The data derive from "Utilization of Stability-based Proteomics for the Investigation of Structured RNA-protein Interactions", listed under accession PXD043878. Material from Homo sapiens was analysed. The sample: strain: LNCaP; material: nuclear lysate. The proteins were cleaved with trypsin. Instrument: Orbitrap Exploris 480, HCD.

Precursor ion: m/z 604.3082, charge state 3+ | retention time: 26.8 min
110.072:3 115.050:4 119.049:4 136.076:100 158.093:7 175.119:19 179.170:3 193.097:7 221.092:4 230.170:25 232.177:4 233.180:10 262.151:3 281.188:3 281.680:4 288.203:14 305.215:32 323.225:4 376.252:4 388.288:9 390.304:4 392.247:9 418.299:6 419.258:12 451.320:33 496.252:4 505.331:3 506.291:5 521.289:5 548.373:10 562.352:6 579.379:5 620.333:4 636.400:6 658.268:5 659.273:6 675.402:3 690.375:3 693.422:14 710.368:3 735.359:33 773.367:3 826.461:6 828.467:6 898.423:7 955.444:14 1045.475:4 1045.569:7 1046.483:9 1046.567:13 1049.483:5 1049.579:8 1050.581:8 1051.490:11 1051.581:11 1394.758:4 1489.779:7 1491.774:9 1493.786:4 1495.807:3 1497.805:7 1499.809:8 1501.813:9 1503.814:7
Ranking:
- [TMTpro]-NSNDYGYGGQK[TMTpro] | secure
Monoisotopic mass: 1809.9143 Da; Mass error: -6.3 ppm; Matched intensity: 45%; Bond coverage: 10 of 10; Protein: Far upstream element-binding protein 1 (FUBP1, Q96AE4); Order taken from the database: none
Peak assignments:
110.072 3 ?
115.050 4 ?
119.049 4 ?
136.076 100 imm. Y
158.093 7 ?
175.119 19 ?
179.170 3 ?
193.097 7 ?
221.092 4 ?
230.170 25 ?
232.177 4 ?
233.180 10 ?
262.151 3 ?
281.188 3 ?
281.680 4 y2-NH3++
288.203 14 ?
305.215 32 whole tag
323.225 4 ?
376.252 4 ?
388.288 9 ?
390.304 4 ?
392.247 9 ?
418.299 6 ?
419.258 12 b1
451.320 33 y1
496.252 4 ?
505.331 3 ?
506.291 5 b2
521.289 5 ?
548.373 10 ?
562.352 6 y2-NH3
579.379 5 y2
620.333 4 b3
636.400 6 y3
658.268 5 ?
659.273 6 ?
675.402 3 ?
690.375 3 ?
693.422 14 y4
710.368 3 ?
735.359 33 b4
773.367 3 ?
826.461 6 ?
828.467 6 ?
898.423 7 b5
955.444 14 b6
1045.475 4 ?
1045.569 7 ?
1046.483 9 ?
1046.567 13 ?
1049.483 5 ?
1049.579 8 ?
1050.581 8 ?
1051.490 11 ?
1051.581 11 ?
1394.758 4 ?
1489.779 7 ?
1491.774 9 ?
1493.786 4 ?
1495.807 3 ?
1497.805 7 ?
1499.809 8 ?
1501.813 9 ?
1503.814 7 ?